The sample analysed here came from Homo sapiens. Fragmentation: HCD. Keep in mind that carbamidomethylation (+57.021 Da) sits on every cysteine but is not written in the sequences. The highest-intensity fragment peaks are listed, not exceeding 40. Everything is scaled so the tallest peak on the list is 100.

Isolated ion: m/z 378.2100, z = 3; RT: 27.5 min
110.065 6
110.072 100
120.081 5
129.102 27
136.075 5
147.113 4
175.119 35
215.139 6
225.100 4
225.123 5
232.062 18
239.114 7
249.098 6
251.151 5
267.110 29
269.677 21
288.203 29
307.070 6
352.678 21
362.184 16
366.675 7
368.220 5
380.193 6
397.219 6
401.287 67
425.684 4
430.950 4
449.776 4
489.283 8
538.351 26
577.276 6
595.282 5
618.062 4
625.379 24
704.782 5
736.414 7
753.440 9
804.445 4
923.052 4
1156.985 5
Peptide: HELQSHLLR
Confidence: probable
Formula: C49H81N17O14
Monoisotopic mass: 1131.6149 Da
Precursor error: -5.9 ppm
From protein: Polyunsaturated fatty acid lipoxygenase ALOX15 (ALOX15, P16050)
Position in protein: 355-363
Order not shown by the fragments: H1-E2
Fragment ions:
m/z 175.119: y1+
m/z 288.203: y2+
m/z 401.287: y3+
m/z 538.351: y4+
m/z 269.677: y4++
m/z 625.379: y5+
m/z 753.440: y6+
m/z 267.110: b2+
m/z 380.193: b3+
m/z 595.282: b5+
m/z 366.675: b6++
m/z 736.414: y6-NH3+
m/z 368.220: y6-H2O++
m/z 489.283: y8-H2O++
m/z 249.098: b2-H2O+
m/z 362.184: b3-H2O+
m/z 577.276: b5-H2O+
m/z 239.114: a2+
m/z 225.100: internal SH
m/z 251.151: internal HL
m/z 110.072: Imm-H